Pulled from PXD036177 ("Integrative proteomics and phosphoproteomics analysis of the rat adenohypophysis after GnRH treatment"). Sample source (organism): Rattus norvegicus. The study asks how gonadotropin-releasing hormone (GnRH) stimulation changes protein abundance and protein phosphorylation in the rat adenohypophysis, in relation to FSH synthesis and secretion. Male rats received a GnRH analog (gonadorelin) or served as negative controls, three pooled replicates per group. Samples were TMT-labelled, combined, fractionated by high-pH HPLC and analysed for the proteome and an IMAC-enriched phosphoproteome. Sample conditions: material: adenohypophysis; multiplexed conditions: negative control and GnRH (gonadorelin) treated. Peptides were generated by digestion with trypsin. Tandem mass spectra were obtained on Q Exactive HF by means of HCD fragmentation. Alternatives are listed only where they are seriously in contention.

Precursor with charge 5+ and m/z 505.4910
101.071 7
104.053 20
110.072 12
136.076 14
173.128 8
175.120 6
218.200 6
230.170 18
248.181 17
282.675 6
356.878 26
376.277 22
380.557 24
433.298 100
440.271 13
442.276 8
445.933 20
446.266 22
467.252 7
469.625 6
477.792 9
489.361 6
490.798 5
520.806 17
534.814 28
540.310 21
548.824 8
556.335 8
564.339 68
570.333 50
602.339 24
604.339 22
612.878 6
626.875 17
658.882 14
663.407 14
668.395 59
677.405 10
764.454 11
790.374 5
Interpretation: (tmt)-YK(tmt)EEAQLYK(tmt)EEHLR
Est. probability: 0.90
Not ruled out: none found
Precursor mass error: +3.3 ppm; Protein: Exocyst complex component 3 (Exoc3, Q62825); Protein positions: 475-488; Neutral mass: 2522.419 Da; Stretches of unproven order: Y1-E3, E4-A5, K9-L13
Explained peaks: 602.339 is y(7)++ | 604.339 is b(6)++ | 540.310 is b(5)++ | 230.170 is whole tag | 520.806 is y(6)++ | 136.076 is imm. Y | 658.882 is y(8)++ | 440.271 is b(3)++ | 110.072 is imm. H | 101.071 is imm. Q | 175.120 is y(1)